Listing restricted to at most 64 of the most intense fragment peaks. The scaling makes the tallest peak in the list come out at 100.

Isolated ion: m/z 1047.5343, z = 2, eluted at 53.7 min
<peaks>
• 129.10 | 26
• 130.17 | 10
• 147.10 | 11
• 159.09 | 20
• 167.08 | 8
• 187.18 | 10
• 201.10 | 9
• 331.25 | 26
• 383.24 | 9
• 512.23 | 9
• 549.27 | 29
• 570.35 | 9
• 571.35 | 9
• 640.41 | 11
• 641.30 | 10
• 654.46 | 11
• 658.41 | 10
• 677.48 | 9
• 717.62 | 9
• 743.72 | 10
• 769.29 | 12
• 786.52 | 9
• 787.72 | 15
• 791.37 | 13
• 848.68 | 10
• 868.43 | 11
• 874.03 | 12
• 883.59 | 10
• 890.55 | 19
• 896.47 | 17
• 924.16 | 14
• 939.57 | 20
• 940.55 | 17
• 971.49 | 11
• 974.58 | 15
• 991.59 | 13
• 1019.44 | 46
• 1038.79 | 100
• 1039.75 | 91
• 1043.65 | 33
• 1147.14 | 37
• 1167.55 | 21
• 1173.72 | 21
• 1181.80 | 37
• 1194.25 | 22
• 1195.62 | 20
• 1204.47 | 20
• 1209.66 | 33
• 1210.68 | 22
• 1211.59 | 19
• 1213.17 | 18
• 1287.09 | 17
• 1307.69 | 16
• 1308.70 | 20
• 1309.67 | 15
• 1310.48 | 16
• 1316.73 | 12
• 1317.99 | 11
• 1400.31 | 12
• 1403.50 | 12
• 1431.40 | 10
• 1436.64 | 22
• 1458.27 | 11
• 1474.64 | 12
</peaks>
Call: QSLAEEQVTAFVNKPSMSK
Confidence: 99%
Modifications: none
Molecular formula: C90H148N24O31S
Monoisotopic mass: 2093.0463 Da
Precursor mass error: +3.7 ppm
Matched intensity: 36%
Backbone bonds with an ion: 9 of 18
Protein match: Junctophilin-1 (Jph1, Q9ET80)
Marked peaks:
- 129.10: y1-18
- 147.10: y1
- 383.24: b4-17
- 512.23: b5-17
- 549.27: y5
- 640.41: b6-18
- 658.41: b6
- 677.48: y6
- 769.29: b7-17
- 786.52: b7
- 791.37: y7
- 868.43: b8-17
- 883.59: y16^2
- 890.55: y8
- 974.58: b18^2 or y18-18^2
- 1038.79: prec-18^2
- 1204.47: b11
- 1209.66: y11
- 1210.68: y11 M+1
- 1308.70: y12
- 1309.67: y12 M+1
- 1436.64: y13

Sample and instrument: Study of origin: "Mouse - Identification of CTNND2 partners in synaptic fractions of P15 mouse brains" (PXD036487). This one is from Mus musculus. Conditions of this sample: strain: Swiss; material: brain synaptic membrane fraction; time: postnatal day 15. The proteins underwent trypsin digestion. The peptide ions were fragmented by HCD; the mass spectrometer was Orbitrap Fusion. Fragment m/z values are accurate only to about 0.5.